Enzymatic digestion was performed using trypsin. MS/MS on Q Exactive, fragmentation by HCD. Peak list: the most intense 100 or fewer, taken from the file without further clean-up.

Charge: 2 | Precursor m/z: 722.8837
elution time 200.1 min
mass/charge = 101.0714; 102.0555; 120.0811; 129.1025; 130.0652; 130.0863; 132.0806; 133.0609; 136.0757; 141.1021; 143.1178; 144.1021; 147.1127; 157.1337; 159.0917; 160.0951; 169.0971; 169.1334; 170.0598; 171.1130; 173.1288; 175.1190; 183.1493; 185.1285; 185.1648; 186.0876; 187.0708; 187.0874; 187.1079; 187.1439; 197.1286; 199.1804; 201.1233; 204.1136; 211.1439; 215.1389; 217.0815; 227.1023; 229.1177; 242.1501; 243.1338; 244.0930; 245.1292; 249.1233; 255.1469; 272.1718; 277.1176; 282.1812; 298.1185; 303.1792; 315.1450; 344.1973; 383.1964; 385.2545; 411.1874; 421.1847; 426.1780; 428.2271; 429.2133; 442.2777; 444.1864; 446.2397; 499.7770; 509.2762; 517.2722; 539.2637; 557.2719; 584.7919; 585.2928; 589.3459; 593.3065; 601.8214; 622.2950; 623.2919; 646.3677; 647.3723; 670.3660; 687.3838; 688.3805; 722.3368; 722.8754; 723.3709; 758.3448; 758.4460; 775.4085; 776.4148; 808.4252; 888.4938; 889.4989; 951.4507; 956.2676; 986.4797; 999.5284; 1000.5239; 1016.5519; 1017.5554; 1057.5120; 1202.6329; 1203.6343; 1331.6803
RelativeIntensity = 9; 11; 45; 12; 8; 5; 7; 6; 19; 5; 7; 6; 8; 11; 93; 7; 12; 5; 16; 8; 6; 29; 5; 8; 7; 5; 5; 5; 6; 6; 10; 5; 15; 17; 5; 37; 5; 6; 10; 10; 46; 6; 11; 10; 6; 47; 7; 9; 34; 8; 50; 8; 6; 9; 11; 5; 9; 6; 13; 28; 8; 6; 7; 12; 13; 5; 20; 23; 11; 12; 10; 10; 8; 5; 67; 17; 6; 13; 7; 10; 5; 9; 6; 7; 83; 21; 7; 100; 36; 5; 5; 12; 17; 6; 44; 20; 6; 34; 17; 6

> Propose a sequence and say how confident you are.
IEWQLEGFGLPR
Estimated probability: 99%

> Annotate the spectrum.
imm(Q): 101.0714
imm(E): 102.0555
imm(F): 120.0811
GL-CO internal: 143.1178
imm(W): 159.0917
imm(W)+i: 160.0951
GL internal: 171.1130
y1: 175.1190
LP-CO internal: 183.1493
EG internal: 187.0708
LP internal: 211.1439
a2: 215.1389
QL internal: 242.1501
b2: 243.1338
y2-NH3: 255.1469
y2: 272.1718
WQ internal: 315.1450
y3: 385.2545
EWQ-H2O internal: 426.1780
WQL internal: 428.2271
b3: 429.2133
y4: 442.2777
EWQ internal: 444.1864
y9-H2O^2: 499.7770
b4-H2O: 539.2637
b4: 557.2719
y5: 589.3459
y10-NH3^2: 593.3065
y10^2: 601.8214
y6: 646.3677
y6+i: 647.3723
parent^2: 722.8754
parent^2+i: 723.3709
y7: 775.4085
y7+i: 776.4148
y8: 888.4938
y8+i: 889.4989
y9-NH3: 999.5284
y9-NH3+i: 1000.5239
y9: 1016.5519
y9+i: 1017.5554
y10: 1202.6329
y10+i: 1203.6343
y11: 1331.6803

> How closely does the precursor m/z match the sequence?
The computed m/z is 722.8828; the error is therefore +1.2 ppm.

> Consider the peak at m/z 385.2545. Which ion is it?
The ion y3 accounts for m/z 385.2545: the last 3 residues (LPR), charge 1+.

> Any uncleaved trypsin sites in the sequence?
Missed sites: 0.